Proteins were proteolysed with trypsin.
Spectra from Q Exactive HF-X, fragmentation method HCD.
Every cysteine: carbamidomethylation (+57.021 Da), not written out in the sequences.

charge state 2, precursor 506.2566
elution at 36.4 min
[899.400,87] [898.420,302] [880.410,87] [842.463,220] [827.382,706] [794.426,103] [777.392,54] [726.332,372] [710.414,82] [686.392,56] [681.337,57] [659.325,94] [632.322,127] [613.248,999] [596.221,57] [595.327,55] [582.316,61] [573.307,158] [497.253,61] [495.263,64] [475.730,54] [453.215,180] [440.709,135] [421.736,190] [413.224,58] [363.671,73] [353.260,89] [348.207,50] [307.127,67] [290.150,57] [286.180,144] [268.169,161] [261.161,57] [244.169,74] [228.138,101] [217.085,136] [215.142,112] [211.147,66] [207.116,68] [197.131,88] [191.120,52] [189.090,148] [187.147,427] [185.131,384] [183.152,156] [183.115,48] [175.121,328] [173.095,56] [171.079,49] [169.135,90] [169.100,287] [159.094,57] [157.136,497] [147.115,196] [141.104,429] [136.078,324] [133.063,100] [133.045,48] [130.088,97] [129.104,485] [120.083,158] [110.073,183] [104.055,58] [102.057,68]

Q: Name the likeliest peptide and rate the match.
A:
- LATICYDR, 0.99

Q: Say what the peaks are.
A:
133.045  imm. C(cam)
136.078  imm. Y
157.136  a2+
173.095  internal-AT
175.121  y1+
185.131  b2+
187.147  internal-TI-CO
197.131  internal-TI-H2O
215.142  internal-TI
268.169  b3-H2O+
286.180  b3+
290.150  y2+
307.127  y4++
363.671  y5++
440.709  y7-H2O++
453.215  y3+
497.253  p-H2O++
596.221  y4-NH3+
613.248  y4+
726.332  y5+
827.382  y6+
880.410  y7-H2O+
898.420  y7+

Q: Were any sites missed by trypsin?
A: None were missed.

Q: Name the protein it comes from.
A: Uncharacterized protein (RAK27_03015, A0AAW9JY48, Carnobacterium maltaromaticum), residues 230 to 237.

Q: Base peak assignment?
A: m/z 613.248 corresponds to y4+, i.e. the last 4 residues (CYDR), charge 1+.